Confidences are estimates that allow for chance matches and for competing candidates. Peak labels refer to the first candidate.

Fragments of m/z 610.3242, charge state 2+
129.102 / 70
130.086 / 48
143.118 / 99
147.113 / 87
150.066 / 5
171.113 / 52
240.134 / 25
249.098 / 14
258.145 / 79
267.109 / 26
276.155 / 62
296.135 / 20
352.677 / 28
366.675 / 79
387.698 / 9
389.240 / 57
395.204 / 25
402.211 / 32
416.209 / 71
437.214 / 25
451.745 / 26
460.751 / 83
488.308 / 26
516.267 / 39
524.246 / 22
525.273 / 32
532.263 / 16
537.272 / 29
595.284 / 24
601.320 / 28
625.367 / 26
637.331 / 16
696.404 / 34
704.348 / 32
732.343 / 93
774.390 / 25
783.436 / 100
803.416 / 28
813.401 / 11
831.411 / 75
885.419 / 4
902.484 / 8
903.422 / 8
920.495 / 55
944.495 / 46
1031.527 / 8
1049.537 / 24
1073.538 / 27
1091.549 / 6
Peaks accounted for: 783.436 = y7+, 143.118 = a2+, 732.343 = b7+, 147.113 = y1+, 460.751 = y8++, 258.145 = y2-H2O+, 366.675 = b7++, 831.411 = b8+, 416.209 = b8++, 129.102 = y1-H2O+, 276.155 = y2+, 389.240 = y3+, 920.495 = y8+, 171.113 = b2+, 130.086 = y1-NH3+, 944.495 = b9+, 516.267 = y9-H2O++, 696.404 = y6+, 704.348 = a7+, 525.273 = y9++, 537.272 = b10++, 601.320 = p-H2O++, 803.416 = a8+, 1073.538 = b10+, 488.308 = y4+, 267.109 = internal EH, 451.745 = y8-H2O++, 625.367 = y5+, 395.204 = internal SAHV, 437.214 = b4+, 595.284 = b6+, 1049.537 = y9+, 524.246 = b5+, 296.135 = internal HSA, 249.098 = internal EH-H2O, 813.401 = b8-H2O+, 1031.527 = y9-H2O+, 902.484 = y8-H2O+
Matches:
1. GLEHSAHVLEK (confidence 0.99)
Formula: C53H86N16O17
Error: -1.5 ppm
Backbone bonds with an ion: 9 of 10
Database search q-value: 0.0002
From protein: Poly [ADP-ribose] polymerase 1 (PARP1, P09874)
Organism: Homo sapiens
Neutral mass: 1218.634 Da

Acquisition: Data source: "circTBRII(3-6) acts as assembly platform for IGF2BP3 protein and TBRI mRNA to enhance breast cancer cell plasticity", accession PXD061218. The sample derives from Homo sapiens. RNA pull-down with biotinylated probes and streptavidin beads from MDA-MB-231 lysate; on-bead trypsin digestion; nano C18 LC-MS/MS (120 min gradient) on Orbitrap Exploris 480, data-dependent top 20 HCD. Sample details: strain: MDA-MB-231; material: cell lysate; extract: RNA pull-down with biotinylated antisense probe, on-bead tryptic digest. Enzyme: trypsin. MS instrument: Orbitrap Exploris 480 | fragmentation: HCD.